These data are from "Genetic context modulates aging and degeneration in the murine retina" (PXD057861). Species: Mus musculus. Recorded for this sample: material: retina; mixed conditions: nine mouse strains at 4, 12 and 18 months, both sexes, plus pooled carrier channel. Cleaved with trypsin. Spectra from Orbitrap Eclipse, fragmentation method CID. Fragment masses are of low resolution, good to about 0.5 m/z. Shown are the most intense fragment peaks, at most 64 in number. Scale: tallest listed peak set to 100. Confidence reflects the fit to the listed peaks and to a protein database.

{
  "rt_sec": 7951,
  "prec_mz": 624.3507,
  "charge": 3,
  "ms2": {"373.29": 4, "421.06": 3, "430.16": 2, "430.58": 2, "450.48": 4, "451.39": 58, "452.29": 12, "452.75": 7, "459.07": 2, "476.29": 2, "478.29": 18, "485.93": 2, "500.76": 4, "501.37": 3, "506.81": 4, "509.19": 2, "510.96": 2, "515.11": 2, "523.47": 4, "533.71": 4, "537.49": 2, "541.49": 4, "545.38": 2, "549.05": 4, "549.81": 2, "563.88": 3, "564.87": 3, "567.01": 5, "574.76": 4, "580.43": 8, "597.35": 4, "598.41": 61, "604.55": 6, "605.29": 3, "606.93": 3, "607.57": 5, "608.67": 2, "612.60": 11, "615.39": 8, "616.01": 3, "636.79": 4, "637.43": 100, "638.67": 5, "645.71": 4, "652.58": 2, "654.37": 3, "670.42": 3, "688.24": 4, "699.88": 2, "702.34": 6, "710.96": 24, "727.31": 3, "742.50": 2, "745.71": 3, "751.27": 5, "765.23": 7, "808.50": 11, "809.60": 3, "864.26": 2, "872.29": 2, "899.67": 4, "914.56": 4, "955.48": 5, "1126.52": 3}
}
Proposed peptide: [TMTpro]-IADFGFGNFFK[TMTpro] - 0.99
PTMs: a TMTpro tag on the N-terminus and a TMTpro tag on K11
Theoretical neutral mass: 1870.0275 Da
Precursor error: +1.5 ppm
Explained intensity: 59%
Species: Mus musculus
Order not shown by the fragments: I1-G5, G7-N8
Explained peaks: b9(2+) (637.43) | y2 (598.41) | y1 (451.39) | b10(2+) (710.96) | b6(2+) (478.29) | y1+i (452.29) | b5 (808.50) | b6 (955.48) | b5+i (809.60) | b8 (1126.52)